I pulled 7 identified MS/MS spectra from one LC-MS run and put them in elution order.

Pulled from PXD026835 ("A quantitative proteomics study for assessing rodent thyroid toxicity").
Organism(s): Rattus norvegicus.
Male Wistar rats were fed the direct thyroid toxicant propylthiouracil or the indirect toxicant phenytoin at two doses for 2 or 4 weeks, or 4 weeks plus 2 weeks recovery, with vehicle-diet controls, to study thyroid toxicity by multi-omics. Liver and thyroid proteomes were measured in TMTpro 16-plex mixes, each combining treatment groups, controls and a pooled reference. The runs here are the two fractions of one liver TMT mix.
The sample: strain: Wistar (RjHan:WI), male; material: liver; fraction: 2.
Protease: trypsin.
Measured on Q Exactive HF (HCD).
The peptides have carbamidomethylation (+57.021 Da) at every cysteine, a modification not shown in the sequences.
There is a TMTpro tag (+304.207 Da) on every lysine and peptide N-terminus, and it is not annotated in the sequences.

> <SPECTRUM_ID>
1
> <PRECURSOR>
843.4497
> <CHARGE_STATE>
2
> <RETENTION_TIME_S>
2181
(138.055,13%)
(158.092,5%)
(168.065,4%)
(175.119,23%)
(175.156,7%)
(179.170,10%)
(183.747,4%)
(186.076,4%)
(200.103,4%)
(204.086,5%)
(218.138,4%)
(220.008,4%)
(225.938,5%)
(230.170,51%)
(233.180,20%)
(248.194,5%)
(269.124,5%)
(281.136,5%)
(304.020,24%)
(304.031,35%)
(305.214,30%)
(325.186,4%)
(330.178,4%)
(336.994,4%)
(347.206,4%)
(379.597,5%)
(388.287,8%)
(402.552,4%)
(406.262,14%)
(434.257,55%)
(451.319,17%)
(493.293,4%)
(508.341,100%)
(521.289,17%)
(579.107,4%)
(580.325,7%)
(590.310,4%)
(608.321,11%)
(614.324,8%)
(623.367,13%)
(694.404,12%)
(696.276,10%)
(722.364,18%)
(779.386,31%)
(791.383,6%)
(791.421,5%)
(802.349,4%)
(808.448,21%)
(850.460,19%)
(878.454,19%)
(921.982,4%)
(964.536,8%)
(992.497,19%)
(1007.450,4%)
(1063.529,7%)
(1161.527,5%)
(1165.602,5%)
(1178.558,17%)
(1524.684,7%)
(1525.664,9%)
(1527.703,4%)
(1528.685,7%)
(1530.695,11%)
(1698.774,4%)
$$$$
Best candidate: ESSNGVNAN(deam)GK
Match confidence: very high
Elemental formula: C57[13C]14H118N16[15N]4O26 | Error: -1.7 ppm | Taxon: Rattus norvegicus | Stretches of unproven order: none
Ion assignments:
ion	m/z
y2+	508.341
b1+	434.257
b5+	779.386
whole tag	305.214
y5+	808.448
a6+	850.460
b6+	878.454
b7+	992.497
b4+	722.364
b2+	521.289
y1+	451.319
b9+	1178.558
a1+	406.262
y3+	623.367
y4+	694.404
b3+	608.321
y7+	964.536
a3+	580.325
b8+	1063.529
y5-NH3+	791.421
y9+	1165.602
b9-NH3+	1161.527
b3-H2O+	590.310
a2+	493.293

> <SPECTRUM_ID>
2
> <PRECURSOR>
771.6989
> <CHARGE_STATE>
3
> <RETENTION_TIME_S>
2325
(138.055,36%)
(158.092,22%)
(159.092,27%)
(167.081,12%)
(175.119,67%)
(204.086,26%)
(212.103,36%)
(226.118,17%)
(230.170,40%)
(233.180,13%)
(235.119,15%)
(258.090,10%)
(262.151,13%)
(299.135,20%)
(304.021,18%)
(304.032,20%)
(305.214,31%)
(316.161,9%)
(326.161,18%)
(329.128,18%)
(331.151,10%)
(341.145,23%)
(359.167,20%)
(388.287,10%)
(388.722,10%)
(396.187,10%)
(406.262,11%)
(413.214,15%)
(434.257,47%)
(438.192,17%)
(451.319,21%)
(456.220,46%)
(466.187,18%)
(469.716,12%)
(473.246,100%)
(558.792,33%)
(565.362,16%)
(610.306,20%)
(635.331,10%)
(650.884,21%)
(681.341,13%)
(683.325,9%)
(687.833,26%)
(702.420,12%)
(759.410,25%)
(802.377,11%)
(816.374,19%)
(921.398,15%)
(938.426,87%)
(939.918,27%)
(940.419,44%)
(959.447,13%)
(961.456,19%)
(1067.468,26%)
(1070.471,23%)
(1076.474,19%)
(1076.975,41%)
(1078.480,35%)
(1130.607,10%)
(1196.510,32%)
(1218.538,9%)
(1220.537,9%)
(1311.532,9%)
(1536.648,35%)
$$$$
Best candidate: EWRPQDEEPCAHPNSR via the M+1 peak
Match confidence: very high
Elemental formula: C91[13C]7H147N29[15N]2O32S | Taxon: Rattus norvegicus | Stretches of unproven order: W2-R3, P4-Q5, P9-C10, P13-N14
Ion assignments:
ion	m/z
y4+	473.246
y8+	938.426
y1+	175.119
b1+	434.257
y4-NH3+	456.220
y15++ isotope	940.419
internal PN	212.103
y13+	1536.648
b6++	558.792
y10+	1196.510
whole tag	305.214
y15++	939.918
immonium W	159.092
y9+	1067.468
b8++	687.833
b3-NH3+	759.410
internal PQD	341.145
y1-NH3+	158.092
y5+	610.306
internal PNS	299.135
y3-NH3+	359.167
b10++	816.374
internal PCAH	466.187
internal PCA	329.128
internal PQ	226.118
internal HP	235.119
y8-NH3+	921.398
y6+	681.341
y2+	262.151
y8++	469.716
a1+	406.262
internal PC	258.090
b3++	388.722
y11+	1311.532

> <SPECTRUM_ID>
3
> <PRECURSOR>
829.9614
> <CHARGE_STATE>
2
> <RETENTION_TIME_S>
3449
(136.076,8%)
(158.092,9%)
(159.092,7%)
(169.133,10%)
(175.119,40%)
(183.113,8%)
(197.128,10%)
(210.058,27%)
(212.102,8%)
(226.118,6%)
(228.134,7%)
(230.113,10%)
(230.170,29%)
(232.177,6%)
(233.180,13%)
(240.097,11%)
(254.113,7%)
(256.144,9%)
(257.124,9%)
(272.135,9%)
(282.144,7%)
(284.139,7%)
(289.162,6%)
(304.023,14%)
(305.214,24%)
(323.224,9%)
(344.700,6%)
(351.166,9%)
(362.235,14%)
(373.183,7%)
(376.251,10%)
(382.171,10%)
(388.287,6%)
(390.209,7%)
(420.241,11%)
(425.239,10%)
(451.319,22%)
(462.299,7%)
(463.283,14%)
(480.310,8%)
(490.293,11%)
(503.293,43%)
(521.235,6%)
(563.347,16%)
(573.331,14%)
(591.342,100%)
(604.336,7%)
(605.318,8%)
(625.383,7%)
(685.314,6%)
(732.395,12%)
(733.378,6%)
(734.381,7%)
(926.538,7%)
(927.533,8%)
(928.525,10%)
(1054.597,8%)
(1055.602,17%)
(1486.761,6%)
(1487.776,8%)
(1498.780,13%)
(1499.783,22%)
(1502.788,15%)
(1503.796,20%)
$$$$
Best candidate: GQNQPVLN(deam)ITNR
Match confidence: high
Elemental formula: C64[13C]7H120N20[15N]2O23 | Error: +0.6 ppm | Taxon: Rattus norvegicus | Stretches of unproven order: P5-N8
Ion assignments:
ion	m/z
y4+	503.293
y1+	175.119
whole tag	305.214
b1+	362.235
b4+	732.395
b2+	490.293
internal PVLN(deam)	425.239
y1-NH3+	158.092
y2-NH3+	272.135
y8+	927.533
a2+	462.299
b3+	604.336
y3+	390.209
y3-NH3+	373.183
y2+	289.162

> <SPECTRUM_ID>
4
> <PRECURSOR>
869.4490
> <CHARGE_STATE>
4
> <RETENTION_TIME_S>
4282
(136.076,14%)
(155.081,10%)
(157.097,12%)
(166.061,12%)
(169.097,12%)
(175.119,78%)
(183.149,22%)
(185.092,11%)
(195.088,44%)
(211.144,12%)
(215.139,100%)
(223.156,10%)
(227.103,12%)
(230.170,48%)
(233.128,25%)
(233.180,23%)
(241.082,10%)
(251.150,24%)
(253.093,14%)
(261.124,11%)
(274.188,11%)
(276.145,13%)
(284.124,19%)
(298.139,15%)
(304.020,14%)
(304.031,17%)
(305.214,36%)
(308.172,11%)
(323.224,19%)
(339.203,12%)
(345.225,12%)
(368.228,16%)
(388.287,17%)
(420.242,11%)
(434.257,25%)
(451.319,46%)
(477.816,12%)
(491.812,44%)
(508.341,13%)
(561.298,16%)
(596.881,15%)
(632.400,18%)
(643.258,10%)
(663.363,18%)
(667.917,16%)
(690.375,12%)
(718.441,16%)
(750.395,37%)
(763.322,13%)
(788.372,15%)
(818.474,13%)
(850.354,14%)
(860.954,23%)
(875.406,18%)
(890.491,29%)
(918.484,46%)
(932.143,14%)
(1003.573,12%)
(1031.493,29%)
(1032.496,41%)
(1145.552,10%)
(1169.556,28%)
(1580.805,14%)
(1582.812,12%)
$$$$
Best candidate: SGKPIAATMCIGPEGDLHGVSPGECAVR
Match confidence: high
Elemental formula: C135[13C]14H246N38[15N]4O46S3 | Error: -1.3 ppm | Cleavage: one end was not made by the enzyme | Stretches of unproven order: S1-T8, M9-H18, G19-V20, P22-C25
Ion assignments:
ion	m/z
y1+	175.119
whole tag	305.214
y10+	1031.493
y8+	875.406
b8++	667.917
y7+	788.372
y3+	345.225
y2+	274.188

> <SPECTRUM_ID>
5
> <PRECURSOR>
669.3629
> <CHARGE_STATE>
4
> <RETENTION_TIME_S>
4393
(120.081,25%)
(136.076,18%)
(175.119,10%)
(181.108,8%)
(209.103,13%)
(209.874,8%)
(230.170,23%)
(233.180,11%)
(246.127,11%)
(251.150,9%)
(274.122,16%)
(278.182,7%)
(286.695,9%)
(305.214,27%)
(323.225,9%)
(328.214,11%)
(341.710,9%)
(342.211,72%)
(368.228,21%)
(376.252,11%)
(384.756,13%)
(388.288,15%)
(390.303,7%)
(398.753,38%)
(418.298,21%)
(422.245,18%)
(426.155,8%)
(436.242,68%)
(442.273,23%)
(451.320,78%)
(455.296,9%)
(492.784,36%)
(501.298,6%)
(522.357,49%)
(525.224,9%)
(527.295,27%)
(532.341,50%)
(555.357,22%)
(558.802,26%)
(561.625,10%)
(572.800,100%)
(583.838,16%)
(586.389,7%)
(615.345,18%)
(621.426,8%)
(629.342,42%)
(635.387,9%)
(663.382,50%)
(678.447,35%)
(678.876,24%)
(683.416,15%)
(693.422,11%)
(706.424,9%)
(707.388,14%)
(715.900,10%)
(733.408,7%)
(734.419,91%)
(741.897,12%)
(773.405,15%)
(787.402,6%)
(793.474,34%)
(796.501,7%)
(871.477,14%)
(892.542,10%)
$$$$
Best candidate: INMAHLCIVGCHAVN(deam)GVAK via the M+1 peak
Match confidence: high
Elemental formula: C103[13C]14H195N29[15N]4O31S3 | Taxon: Rattus norvegicus | Stretches of unproven order: H12-A13
Ion assignments:
ion	m/z
b7++	572.800
b4+	734.419
y1+	451.320
b5++	436.242
b2+	532.341
b3+	663.382
y2+	522.357
b8++	629.342
b6++	492.784
y4+	678.447
y5+	793.474
whole tag	305.214
b9++	678.876
b1+	418.298
internal LC	274.122
b10++	707.388
b5+	871.477
internal AH	209.103
internal LC-CO	246.127
y6+	892.542
a4+	706.424
a3+	635.387
internal HL	251.150
y3+	621.426
internal AH-CO	181.108
internal GCHA	426.155
a1+	390.303
b11++	787.402

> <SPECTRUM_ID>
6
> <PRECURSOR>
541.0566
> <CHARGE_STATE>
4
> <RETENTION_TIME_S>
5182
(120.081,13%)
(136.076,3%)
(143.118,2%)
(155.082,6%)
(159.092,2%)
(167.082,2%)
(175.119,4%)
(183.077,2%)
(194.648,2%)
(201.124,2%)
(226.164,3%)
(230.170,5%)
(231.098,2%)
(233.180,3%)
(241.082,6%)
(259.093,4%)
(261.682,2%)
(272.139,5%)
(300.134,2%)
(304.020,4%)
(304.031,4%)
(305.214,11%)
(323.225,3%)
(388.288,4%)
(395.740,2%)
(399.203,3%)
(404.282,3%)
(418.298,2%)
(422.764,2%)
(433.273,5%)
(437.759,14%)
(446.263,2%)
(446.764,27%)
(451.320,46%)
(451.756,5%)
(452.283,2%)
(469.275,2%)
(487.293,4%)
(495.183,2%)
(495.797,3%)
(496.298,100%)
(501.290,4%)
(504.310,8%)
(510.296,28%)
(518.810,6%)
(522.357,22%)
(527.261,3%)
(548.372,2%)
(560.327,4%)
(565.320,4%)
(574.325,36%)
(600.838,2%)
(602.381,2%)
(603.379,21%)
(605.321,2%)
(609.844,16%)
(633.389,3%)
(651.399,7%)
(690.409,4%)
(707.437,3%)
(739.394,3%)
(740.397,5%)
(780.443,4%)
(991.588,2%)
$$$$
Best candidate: QAVSM(ox)FVQAVEEAK
Match confidence: high
Elemental formula: C83[13C]14H159N19[15N]4O29S | Error: +10.5 ppm | Taxon: Rattus norvegicus | Stretches of unproven order: M5-V10
Ion assignments:
ion	m/z
y1+	451.320
y2+	522.357
b3+	603.379
immonium F	120.081
whole tag	305.214
b2+	504.310
y3+	651.399
b1+	433.273
y4+	780.443
b4+	690.409
y3-H2O+	633.389
y1++	226.164
y2++	261.682

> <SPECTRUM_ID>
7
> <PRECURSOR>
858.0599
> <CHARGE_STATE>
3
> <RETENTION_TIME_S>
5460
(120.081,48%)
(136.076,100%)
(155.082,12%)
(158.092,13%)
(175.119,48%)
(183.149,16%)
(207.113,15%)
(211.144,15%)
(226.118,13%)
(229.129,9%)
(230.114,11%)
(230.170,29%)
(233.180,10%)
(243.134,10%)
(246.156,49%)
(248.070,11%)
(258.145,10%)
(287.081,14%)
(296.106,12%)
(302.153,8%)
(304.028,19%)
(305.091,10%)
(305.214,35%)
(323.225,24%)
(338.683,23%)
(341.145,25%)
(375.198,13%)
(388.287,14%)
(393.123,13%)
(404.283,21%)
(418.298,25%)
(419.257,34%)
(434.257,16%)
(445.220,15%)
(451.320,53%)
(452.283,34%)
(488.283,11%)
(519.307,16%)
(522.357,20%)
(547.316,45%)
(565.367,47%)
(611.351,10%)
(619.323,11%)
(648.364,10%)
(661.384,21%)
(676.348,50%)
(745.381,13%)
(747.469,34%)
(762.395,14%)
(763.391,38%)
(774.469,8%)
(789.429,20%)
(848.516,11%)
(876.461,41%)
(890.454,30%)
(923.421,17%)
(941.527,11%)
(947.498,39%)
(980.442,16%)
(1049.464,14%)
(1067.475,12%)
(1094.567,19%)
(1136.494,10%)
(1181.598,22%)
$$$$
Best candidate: NQESCGSCYSFASLGMLEAR via the M+1 peak
Match confidence: very high
Elemental formula: C100[13C]7H168N28[15N]2O37S3 | Taxon: Rattus norvegicus | Stretches of unproven order: E3-S4, C8-Y9, L14-G15
Ion assignments:
ion	m/z
immonium Y	136.076
y2+	246.156
y1+	175.119
immonium F	120.081
b2+	547.316
y8+	876.461
y9+	947.498
b4+	763.391
whole tag	305.214
b1+	419.257
y11+	1181.598
y7+	789.429
y10+	1094.567
b5+	923.421
b6+	980.442
internal SCG-H2O	287.081
b7-H2O+	1049.464
b4-H2O+	745.381
y1-NH3+	158.092
y3+	375.198
b7+	1067.475
internal SC	248.070
y5+	619.323
y4+	488.283
internal SLG	258.145
internal LE	243.134
a3+	648.364
internal SCG	305.091
y2-NH3+	229.129
internal LGM	302.153